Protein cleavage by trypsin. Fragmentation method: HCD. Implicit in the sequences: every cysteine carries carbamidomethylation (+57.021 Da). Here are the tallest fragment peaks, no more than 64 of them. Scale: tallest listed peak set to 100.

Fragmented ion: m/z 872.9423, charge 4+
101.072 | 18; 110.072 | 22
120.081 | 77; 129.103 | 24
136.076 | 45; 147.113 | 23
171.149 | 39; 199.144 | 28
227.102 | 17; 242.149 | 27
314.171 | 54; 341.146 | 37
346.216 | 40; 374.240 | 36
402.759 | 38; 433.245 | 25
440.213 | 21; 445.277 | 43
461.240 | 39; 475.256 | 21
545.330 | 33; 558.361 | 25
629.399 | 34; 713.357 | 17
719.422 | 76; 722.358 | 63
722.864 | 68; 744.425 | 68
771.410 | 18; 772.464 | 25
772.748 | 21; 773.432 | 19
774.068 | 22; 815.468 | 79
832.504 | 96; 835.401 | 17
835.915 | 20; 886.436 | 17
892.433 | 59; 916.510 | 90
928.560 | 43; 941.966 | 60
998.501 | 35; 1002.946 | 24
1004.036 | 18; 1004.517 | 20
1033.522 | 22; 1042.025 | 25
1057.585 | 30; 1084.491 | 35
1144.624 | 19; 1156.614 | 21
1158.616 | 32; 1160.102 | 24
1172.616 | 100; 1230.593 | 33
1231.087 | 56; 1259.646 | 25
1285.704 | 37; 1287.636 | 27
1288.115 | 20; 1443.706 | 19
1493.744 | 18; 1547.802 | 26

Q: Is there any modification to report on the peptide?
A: Negative.

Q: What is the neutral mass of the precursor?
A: (m/z − 1.00728) × 4 = 3487.740 Da.

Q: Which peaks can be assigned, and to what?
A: immonium F 120.08 | y1-H2O 129.10 | y1 147.11 | int PEN 341.15 | y3 374.24 | int VPEN 440.21 | y4 445.28 | y5 558.36 | y6 629.40 | b13-H2O(2+) 713.36 | b13(2+) 722.36 | b13(2+)+i 722.86 | y7 744.43 | y8 815.47 | b15(2+) 835.40 | b16(2+) 892.43 | y9 916.51 | b17(2+) 941.97 | b18(2+) 998.50 | b19-NH3(2+) 1033.52 | b19(2+) 1042.03 | y11 1144.62 | b22(2+) 1230.59 | b22(2+)+i 1231.09 | y12 1259.65 | b13 1443.71 | y14 1493.74

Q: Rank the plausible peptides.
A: {"MKKKEPVGDDESVPENVLSFDDLTADALANLK": "almost certain, 99%"}

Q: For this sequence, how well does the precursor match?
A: The calculated value is m/z 872.9421, and the resulting error is +0.2 ppm.

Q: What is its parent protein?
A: Serine--tRNA ligase, cytoplasmic (SARS1, P49591), residues 68 to 99.

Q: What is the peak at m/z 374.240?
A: The peak at m/z 374.240 is the ion y3, which here means the last 3 residues (NLK), charge 1+.